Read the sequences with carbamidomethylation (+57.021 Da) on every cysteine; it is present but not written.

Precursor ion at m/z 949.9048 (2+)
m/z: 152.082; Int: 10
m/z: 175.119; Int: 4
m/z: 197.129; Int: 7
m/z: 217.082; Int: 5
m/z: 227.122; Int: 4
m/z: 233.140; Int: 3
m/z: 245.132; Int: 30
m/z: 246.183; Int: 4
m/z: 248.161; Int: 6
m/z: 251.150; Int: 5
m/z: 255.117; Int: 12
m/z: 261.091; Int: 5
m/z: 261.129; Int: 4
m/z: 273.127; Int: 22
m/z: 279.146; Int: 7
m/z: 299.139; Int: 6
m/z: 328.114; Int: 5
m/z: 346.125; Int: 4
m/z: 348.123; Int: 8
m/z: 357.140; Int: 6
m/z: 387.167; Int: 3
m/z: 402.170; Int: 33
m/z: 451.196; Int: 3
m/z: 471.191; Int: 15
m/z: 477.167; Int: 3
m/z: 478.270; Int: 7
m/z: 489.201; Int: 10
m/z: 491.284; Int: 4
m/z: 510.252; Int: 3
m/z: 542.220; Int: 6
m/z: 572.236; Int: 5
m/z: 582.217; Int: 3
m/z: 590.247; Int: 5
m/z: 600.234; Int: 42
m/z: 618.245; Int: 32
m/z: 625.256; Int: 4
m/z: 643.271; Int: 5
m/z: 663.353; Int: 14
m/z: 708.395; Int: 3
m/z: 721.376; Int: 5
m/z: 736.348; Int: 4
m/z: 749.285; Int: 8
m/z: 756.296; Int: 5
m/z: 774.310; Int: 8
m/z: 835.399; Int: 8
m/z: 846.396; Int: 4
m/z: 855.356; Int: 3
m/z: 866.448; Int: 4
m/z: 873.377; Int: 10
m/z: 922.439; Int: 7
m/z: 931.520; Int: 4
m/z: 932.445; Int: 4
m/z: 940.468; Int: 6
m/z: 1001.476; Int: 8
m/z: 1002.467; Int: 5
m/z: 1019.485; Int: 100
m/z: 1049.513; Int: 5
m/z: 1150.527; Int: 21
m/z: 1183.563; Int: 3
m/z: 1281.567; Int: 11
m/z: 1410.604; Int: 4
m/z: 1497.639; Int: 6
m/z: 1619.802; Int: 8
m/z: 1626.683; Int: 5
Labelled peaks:
  217.082 internal ES
  245.132 a2+
  246.183 y2+
  255.117 b2-H2O+
  261.091 internal ME
  273.127 b2+
  328.114 internal ESE-H2O
  346.125 internal ESE
  348.123 internal MES
  357.140 internal PSGD
  402.170 b3+
  471.191 b4-H2O+
  477.167 internal MESE
  478.270 y4+
  489.201 b4+
  542.220 internal PSGDGQ
  590.247 a5+
  600.234 b5-H2O+
  618.245 b5+
  663.353 y6+
  749.285 b6+
  835.399 y8+
  922.439 y9+
  1001.476 y10-H2O+
  1002.467 y10-NH3+
  1019.485 y10+
  1150.527 y11+
  1281.567 y12+
  1410.604 y13+
  1497.639 y14+
  1626.683 y15+
Peptide candidates: {"[+42.0106]-VMESEMMPSGDGQTMVK": 0.90}
Modified residues: acetylation on the N-terminus | Molecular formula: C76H127N19O29S4 | Precursor mass error: +1.1 ppm | Explained intensity: 74% | Bonds covered: 11 of 16 | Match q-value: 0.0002 | Order not fixed by the main ion series: V1-M2, G10-D11, G12-Q13, T14-M15, V16-K17

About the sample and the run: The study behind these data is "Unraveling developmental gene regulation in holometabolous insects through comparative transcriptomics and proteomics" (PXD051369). The sample is from Bombyx mori. Conditions of this sample: material: whole animal; time: pupa, day 3 post-pupation; stage: pupa. Digest: trypsin. Instrument = Orbitrap Exploris 480; fragmentation = HCD.